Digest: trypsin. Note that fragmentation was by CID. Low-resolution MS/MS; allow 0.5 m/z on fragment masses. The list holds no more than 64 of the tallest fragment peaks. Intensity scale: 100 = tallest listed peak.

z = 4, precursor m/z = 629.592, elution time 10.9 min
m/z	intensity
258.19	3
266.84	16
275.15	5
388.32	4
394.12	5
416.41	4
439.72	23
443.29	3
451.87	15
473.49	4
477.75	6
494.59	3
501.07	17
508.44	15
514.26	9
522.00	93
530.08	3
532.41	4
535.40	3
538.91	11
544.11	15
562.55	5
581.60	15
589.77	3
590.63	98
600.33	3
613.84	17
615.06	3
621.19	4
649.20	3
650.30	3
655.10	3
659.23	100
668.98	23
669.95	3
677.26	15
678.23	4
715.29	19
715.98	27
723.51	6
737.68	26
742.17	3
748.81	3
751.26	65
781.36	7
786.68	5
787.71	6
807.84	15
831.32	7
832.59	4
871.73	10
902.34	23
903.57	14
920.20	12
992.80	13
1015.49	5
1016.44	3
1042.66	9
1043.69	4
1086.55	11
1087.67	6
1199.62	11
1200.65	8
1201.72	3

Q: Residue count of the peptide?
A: 20 residues long.

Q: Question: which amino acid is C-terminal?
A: R, that is, arginine.

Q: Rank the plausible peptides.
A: RDQNYPGAIAIHHPNVAEK[+229.1629]R (prob. 99%)

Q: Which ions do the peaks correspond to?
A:
532.41: y2
266.84: y2++
1042.66: y7
522.00: y7++
590.63: y8++
751.26: y11++
501.07: y11+++
807.84: y12++
538.91: y12+++
871.73: y14++
581.60: y14+++
920.20: y15++
613.84: y15+++
514.26: b4
677.26: b5
831.32: b7
902.34: b8
451.87: b8++
1015.49: b9
508.44: b9++
1086.55: b10
544.11: b10++
1199.62: b11
600.33: b11++
668.98: b12++
737.68: b13++
659.23: b5-H2O or y9++
715.29: y10++ or y4-NH3
992.80: b18++ or y16-H2O++
678.23: b5 isotope
1016.44: b9 isotope
1043.69: y7 isotope
1087.67: b10 isotope
1200.65: b11 isotope

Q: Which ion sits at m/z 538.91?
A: m/z 538.91 = y12+++; the last 12 residues (IAIHHPNVAEKR), charge 3+.